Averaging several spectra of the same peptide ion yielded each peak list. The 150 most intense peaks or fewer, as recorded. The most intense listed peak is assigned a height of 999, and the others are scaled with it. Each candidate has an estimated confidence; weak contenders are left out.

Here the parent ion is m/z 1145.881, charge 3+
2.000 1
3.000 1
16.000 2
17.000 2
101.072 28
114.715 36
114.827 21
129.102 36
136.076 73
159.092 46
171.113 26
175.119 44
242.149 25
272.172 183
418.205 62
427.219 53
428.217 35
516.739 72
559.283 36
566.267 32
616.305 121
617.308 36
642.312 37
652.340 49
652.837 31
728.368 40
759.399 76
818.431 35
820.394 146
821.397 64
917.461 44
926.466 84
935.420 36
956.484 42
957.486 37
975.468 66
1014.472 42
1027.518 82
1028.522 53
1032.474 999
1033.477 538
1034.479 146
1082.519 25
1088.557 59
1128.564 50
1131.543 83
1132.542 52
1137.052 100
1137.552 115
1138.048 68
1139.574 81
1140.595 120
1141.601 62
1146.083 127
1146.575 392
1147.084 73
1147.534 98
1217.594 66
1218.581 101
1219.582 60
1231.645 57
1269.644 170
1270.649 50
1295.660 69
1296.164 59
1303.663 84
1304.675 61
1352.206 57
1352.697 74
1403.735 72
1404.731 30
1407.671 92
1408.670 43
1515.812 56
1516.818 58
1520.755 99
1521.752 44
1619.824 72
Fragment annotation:
101.072	imm Q
136.076	imm Y
159.092	imm W
171.113	b2
175.119	y1
242.149	b3
272.172	y2
428.217	b5
516.739	y10 2+
559.283	y5
566.267	y11 2+
616.305	y6
617.308	y6 iso1
642.312	b7
652.340	b12 2+
652.837	b12 2+ iso1
820.394	y8
821.397	y8 iso1
935.420	y9
956.484	b9
957.486	b9 iso1
1014.472	y10-H2O
1027.518	b10
1028.522	b10 iso1
1032.474	y10
1033.477	y10 iso1
1034.479	y10 iso2
1131.543	y11
1132.542	y11 iso1
1140.595	b11
1141.601	b11 iso1
1218.581	y12
1219.582	y12 iso1
1303.663	b12
1304.675	b12 iso1
1515.812	b14
1516.818	b14 iso1
Candidates:
#1 LGAADVDKWALYVIGQNC[Carbamidomethyl]DQSVPDGFGGTEPR | secure
Mods: carbamidomethylation on C18
Elemental formula: C150H227N41O50S
Intensity explained: 58%
Backbone bonds with an ion: 18 of 31
Stretches of unproven order: L1-G2, A4-D5, V6-D7, K8-W9, V13-I14, G15-Q20, G25-F26, G28-E30

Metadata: The origin of the sample is Escherichia coli. Fragmentation | HCD.